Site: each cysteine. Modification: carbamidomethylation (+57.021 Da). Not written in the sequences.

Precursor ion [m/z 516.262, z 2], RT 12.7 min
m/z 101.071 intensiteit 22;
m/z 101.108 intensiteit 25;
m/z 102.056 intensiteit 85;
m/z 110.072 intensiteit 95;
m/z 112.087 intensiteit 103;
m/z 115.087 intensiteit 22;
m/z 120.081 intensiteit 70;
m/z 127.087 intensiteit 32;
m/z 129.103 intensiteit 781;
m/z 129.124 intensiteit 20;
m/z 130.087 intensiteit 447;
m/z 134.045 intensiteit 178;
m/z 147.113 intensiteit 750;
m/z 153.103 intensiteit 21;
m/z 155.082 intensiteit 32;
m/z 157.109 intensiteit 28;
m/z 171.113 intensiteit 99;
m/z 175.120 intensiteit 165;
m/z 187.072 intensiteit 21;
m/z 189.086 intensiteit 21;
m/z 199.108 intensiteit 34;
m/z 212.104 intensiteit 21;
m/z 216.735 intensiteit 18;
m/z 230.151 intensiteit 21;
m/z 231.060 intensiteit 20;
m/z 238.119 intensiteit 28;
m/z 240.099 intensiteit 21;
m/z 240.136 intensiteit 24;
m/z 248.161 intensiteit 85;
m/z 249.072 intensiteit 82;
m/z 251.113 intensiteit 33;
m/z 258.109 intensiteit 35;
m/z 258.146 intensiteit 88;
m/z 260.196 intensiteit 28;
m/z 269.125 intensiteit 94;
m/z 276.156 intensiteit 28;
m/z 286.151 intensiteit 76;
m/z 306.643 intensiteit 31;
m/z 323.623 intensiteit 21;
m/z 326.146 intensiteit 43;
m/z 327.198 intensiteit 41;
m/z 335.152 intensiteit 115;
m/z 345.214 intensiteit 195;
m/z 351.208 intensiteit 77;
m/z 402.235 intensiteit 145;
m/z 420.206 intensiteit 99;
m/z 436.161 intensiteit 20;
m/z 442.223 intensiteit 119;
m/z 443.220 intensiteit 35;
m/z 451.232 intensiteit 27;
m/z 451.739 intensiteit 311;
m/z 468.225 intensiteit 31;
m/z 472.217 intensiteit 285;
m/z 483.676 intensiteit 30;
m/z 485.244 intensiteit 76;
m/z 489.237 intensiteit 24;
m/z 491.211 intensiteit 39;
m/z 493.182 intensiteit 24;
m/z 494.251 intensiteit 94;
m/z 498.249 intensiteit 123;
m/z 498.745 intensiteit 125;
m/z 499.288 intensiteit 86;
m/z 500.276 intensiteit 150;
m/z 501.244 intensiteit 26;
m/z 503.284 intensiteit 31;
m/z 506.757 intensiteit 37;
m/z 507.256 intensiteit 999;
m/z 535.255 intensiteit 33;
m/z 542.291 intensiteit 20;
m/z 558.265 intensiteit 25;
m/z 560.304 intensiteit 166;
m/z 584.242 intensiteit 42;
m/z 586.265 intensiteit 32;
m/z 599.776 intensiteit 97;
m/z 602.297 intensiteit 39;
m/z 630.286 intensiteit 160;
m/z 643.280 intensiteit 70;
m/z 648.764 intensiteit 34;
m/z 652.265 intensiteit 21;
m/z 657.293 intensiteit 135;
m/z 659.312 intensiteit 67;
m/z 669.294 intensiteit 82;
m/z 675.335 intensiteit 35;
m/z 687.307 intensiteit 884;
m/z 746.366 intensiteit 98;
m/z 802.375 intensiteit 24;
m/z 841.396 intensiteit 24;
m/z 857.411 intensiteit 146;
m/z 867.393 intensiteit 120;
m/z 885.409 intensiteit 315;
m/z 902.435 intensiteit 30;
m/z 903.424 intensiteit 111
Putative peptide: ERADGTGPTK [99%]
Modifications: none
Chemical formula: C41H70N14O17
Monoisotopic mass: 1030.5043 Da
Cleavages seen: 9 of 9
Protein: Wolframin (WFS1, O76024)
Protein positions: 72-81
Protein's organism: Homo sapiens
Observed mass: 1030.509 Da
Residues the ladder does not order: none
Annotation:
- 101.108: Imm-K
- 102.056: a1
- 112.087: Imm-R-NH3
- 127.087: int. GP-CO
- 129.103: y1-H2O
- 130.087: y1-NH3
- 147.113: y1
- 155.082: int. GP
- 171.113: int. PT-CO
- 187.072: int. AD
- 199.108: int. PT
- 230.151: y2-H2O
- 248.161: y2
- 269.125: b2-NH3
- 286.151: b2
- 306.643: b6-H2O 2+
- 335.152: b7-H2O 2+
- 345.214: y3
- 402.235: y4
- 451.739: y9 2+
- 472.217: b4
- 503.284: y5
- 507.256: parent-H2O 2+
- 542.291: y6-H2O
- 560.304: y6
- 630.286: b6
- 659.312: a7
- 669.294: b7-H2O
- 675.335: y7
- 687.307: b7
- 746.366: y8
- 857.411: a9
- 867.393: b9-H2O
- 885.409: b9

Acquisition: Organism(s): Homo sapiens. Protein digestion was performed with trypsin. Fragmentation mode: HCD.